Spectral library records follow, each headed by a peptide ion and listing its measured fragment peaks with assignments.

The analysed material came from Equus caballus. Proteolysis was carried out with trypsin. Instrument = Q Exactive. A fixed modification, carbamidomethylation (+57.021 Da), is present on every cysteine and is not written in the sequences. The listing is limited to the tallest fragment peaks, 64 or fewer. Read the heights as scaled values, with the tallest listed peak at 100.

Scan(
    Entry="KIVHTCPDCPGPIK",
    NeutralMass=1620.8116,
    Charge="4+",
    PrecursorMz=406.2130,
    msms=[(129.103, 100.0, "y1-H2O"), (133.043, 98.5, "C(cam) immonium"), (183.150, 94.7), (116.017, 83.4), (147.113, 77.0, "y1"), (155.082, 76.3), (110.072, 61.8, "H immonium"), (511.325, 53.1, "y5"), (357.251, 49.3, "y3"), (130.087, 49.0, "y1-NH3"), (414.272, 45.6, "y4"), (127.087, 40.5), (213.088, 39.6), (337.224, 33.2), (230.114, 31.2), (373.119, 25.2, "CPD internal"), (262.086, 22.2), (149.024, 21.7), (370.201, 21.6, "b6++"), (476.240, 21.5, "b8++"), (211.145, 20.6), (252.135, 20.1, "PGP internal"), (256.166, 19.5, "y5++"), (237.135, 18.7), (260.198, 17.0, "y2"), (484.754, 16.8), (240.171, 15.1), (365.219, 14.5, "PGPI internal"), (173.129, 13.8), (131.082, 13.0), (356.203, 12.9), (478.314, 12.6, "b4"), (197.166, 12.5), (239.115, 12.3), (175.119, 12.1), (611.225, 12.0), (347.688, 11.8), (171.077, 11.1), (127.112, 11.0), (739.396, 10.9, "b6"), (272.172, 10.7), (126.055, 10.7), (185.093, 9.4), (119.082, 9.3), (338.183, 9.1, "VHT internal"), (136.076, 8.4), (561.353, 8.2, "b5-H2O"), (101.108, 8.1, "a1"), (498.214, 7.6, "VHTC internal"), (378.215, 7.5), (391.713, 7.3), (361.688, 7.2, "b6-NH3++"), (281.179, 7.1, "b5-H2O++"), (721.382, 7.1, "b6-H2O"), (579.363, 7.0, "b5"), (350.220, 6.9, "IVH internal"), (341.256, 6.8, "b3"), (491.772, 6.7), (229.155, 6.7), (242.187, 6.6, "b2"), (467.732, 6.3, "b8-NH3++"), (115.087, 6.1), (167.082, 6.0), (231.148, 6.0, "b4-NH3++")]
)
Reliability: secure